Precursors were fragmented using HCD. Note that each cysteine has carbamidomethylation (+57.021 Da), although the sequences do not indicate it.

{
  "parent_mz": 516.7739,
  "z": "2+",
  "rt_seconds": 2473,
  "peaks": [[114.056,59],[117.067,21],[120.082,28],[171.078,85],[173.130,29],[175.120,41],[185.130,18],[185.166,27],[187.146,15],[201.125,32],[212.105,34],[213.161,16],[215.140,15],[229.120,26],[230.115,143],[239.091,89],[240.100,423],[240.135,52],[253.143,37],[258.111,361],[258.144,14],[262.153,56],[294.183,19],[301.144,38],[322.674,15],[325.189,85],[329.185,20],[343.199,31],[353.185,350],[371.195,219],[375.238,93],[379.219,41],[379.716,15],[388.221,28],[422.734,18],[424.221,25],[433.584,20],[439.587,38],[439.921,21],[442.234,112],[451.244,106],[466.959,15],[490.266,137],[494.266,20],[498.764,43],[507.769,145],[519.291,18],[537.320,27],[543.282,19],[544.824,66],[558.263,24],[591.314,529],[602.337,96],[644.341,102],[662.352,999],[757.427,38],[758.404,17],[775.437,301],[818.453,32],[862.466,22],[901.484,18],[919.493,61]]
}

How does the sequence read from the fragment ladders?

Precursor record: m/z 516.7739 | charge 2+ | neutral mass 1031.533 Da.

For the y series, read from the C-terminus and start from water plus a proton (19.018):
y1 175.120: +156.102 = R
y2 262.153: +87.033 = S
y3 375.238: +113.085 = L/I
y4 490.266: +115.028 = D
y5 591.314: +101.048 = T
y6 662.352: +71.038 = A
y7 775.437: +113.085 = L/I
y8 862.466: +87.029 = S
y9 919.493: +57.027 = G
Step from the final y ion to the whole peptide (MH+): 113.05 = A with the terminal +42.01

In the b series, reading runs from the N-terminus and begins at a proton (1.007):
b1 114.056: +113.049 = A with the terminal +42.01
b2 171.078: +57.022 = G
b3 258.111: +87.033 = S
b4 371.195: +113.084 = L/I
b5 442.234: +71.039 = A
b6 543.282: +101.048 = T

(ac)-AGSLATDLSR is the matched peptide, and its calculated mass is 1031.525 Da. Caveat: nothing in these steps tells L from I.

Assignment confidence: near certain
Peak assignments: 662.352 = y6, 591.314 = y5, 240.100 = b3-H2O, 258.111 = b3, 353.185 = b4-H2O, 775.437 = y7, 371.195 = b4, 507.769 = prec-H2O++, 230.115 = a3, 490.266 = y4, 442.234 = b5, 451.244 = y9-H2O++, 644.341 = y6-H2O, 375.238 = y3, 171.078 = b2, 919.493 = y9, 114.056 = b1, 262.153 = y2, 175.120 = y1, 379.219 = y7-H2O++, 757.427 = y7-H2O, 201.125 = int(SL), 343.199 = a4, 173.130 = int(SL-CO), 388.221 = y7++, 229.120 = int(DL), 424.221 = b5-H2O, 862.466 = y8, 329.185 = int(GSLA), 543.282 = b6, 422.734 = y8-H2O++, 185.130 = int(LA), 901.484 = y9-H2O, 758.404 = y7-NH3, 322.674 = y6-H2O++